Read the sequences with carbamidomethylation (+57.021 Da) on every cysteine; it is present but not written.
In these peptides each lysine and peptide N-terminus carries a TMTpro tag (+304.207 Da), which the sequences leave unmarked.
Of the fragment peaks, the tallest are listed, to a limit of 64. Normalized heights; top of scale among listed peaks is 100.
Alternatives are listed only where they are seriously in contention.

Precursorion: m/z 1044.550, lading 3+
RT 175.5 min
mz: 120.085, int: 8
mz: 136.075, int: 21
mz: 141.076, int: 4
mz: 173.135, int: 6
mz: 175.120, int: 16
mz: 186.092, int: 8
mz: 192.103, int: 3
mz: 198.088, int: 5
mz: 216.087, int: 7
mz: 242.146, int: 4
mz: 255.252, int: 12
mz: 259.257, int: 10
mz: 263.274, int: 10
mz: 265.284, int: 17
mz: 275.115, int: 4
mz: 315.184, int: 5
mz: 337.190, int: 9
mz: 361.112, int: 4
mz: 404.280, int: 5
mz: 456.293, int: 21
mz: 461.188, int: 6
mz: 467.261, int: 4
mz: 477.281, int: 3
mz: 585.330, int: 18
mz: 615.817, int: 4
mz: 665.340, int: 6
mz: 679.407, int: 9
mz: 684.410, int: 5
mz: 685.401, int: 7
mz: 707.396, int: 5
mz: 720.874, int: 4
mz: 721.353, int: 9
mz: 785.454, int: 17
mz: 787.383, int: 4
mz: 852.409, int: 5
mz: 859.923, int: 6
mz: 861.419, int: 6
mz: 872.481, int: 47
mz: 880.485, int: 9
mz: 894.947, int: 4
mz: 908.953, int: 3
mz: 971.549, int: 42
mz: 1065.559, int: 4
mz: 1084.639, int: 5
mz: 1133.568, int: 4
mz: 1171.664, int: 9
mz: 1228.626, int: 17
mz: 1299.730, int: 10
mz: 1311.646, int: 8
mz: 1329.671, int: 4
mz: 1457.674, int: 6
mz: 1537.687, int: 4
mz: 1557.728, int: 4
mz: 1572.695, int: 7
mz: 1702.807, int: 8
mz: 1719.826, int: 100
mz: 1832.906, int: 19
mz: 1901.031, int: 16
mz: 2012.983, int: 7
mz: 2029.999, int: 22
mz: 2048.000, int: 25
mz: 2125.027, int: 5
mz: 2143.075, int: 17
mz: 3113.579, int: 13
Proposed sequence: VFQSNANYTENFIQSIVSTVEPALR (confidence 0.99)
Calculated mass: 3130.6260 Da | Matched intensity: 65% | Backbone bonds with an ion: 17 of 24 | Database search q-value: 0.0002 | Taxon: Cricetulus griseus | Observed mass: 3130.628 Da
Peak assignments:
  136.075 Y immonium
  175.120 y1
  404.280 b1
  456.293 y4
  477.281 y9-18^2+
  585.330 y5
  679.407 b3
  684.410 y6
  785.454 y7
  872.481 y8
  880.485 b5
  971.549 y9
  1065.559 b7
  1084.639 y10
  1171.664 y11
  1228.626 b8
  1299.730 y12
  1311.646 b9-18
  1329.671 b9
  1702.807 b12-17
  1719.826 b12
  1832.906 b13
  2029.999 b15-18
  2048.000 b15
  2143.075 b16-18

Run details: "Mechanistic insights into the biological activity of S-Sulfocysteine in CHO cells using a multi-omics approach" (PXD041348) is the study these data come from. Organism(s): Cricetulus griseus. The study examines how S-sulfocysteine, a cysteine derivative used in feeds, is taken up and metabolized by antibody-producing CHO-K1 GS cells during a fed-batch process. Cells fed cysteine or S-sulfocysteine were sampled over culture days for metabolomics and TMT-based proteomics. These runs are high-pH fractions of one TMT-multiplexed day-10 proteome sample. Experimental condition: run type: fraction series; strain: CHO-K1 GS; material: cells; extract: tryptic peptides, high pH reversed-phase fraction; fraction: fraction 4. Proteins were proteolysed with trypsin. Data acquired on timsTOF Pro.